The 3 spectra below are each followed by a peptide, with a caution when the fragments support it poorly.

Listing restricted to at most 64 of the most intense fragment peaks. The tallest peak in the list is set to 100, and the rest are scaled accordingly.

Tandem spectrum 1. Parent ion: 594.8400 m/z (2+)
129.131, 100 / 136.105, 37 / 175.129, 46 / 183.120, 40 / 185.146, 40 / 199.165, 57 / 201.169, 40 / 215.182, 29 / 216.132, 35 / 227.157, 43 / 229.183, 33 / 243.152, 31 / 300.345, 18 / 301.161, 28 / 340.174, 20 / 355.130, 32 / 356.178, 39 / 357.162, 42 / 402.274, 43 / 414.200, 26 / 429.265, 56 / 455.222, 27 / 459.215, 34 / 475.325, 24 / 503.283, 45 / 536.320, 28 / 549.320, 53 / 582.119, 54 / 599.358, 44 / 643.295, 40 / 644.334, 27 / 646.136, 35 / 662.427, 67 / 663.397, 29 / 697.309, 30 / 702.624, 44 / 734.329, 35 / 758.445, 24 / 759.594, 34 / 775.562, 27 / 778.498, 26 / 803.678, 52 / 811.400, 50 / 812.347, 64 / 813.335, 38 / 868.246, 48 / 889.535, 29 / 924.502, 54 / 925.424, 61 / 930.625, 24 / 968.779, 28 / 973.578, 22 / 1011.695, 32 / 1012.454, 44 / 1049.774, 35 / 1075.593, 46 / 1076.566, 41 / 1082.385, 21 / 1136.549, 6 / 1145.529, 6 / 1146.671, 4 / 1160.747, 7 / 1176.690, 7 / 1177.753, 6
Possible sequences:
* IGENLLFNLR - fairly high
Matched intensity: 8%; Bonds covered: 4 of 9; From protein: Uncharacterized protein C19orf47 homolog (2310022A10Rik, G5E8E3); Location: 5-14; Observed mass: 1187.665 Da
Annotated peaks:
549.320 → y4
889.535 → y7 +NLL
1075.593 → y9 +GE
414.200 → b4
758.445 → y6-NH3

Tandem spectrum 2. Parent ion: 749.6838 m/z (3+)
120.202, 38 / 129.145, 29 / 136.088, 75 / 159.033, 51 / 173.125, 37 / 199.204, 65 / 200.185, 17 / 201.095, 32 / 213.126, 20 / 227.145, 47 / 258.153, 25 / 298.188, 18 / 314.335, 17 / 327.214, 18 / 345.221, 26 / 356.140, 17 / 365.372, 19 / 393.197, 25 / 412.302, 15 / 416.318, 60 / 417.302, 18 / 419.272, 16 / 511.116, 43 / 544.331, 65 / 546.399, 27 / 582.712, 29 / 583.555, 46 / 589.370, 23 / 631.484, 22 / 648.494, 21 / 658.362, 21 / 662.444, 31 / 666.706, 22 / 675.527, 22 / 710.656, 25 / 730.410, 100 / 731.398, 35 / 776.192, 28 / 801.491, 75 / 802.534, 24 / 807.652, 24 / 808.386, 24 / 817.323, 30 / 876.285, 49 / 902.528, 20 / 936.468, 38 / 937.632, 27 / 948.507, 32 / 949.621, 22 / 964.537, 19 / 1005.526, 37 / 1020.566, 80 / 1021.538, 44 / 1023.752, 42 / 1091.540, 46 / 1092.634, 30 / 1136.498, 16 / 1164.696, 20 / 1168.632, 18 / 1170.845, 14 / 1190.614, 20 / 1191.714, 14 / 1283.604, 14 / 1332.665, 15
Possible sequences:
* YDGTVAEVEDYGFAWQAGLR - fairly high
Matched intensity: 19%; Bonds covered: 7 of 19; From protein: Signal-induced proliferation-associated 1-like protein 3 (Sipa1l3, G3X9J0); Location: 977-996; Observed mass: 2246.030 Da
Annotated peaks:
345.221 → y3 +GLR
544.331 → y5 +QA
730.410 → y6 +W
948.507 → y8 +FA
1005.526 → y9 +G
1168.632 → y10 +Y
1283.604 → y11 +D
136.088 → y2-NH3²⁺
327.214 → y3-H2O

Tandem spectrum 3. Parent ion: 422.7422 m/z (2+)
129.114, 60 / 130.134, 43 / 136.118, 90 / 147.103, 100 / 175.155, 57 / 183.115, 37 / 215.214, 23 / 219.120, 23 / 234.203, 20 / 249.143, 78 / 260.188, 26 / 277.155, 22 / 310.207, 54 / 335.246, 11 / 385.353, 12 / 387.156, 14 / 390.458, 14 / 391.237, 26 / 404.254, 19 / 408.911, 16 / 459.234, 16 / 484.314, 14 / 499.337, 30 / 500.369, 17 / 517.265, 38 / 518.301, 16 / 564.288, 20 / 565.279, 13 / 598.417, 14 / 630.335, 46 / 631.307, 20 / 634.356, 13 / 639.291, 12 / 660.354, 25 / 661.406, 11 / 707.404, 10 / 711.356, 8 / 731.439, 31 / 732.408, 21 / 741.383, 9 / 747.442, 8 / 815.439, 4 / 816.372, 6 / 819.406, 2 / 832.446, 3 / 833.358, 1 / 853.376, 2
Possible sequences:
* LTEPGSIK - medium
Observed mass: 843.470 Da
Annotated peaks:
260.188 → y2 +IK
404.254 → y4 +GS
630.335 → y6 +EP

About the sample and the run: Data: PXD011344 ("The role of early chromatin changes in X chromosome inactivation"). Organism: Mus musculus. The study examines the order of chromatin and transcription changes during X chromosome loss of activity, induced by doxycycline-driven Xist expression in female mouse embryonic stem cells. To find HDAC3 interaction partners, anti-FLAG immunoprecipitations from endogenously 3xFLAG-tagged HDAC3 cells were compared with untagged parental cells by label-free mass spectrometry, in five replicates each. Digestion of the proteins employed trypsin. Fragmentation by HCD; spectra measured on Orbitrap Fusion.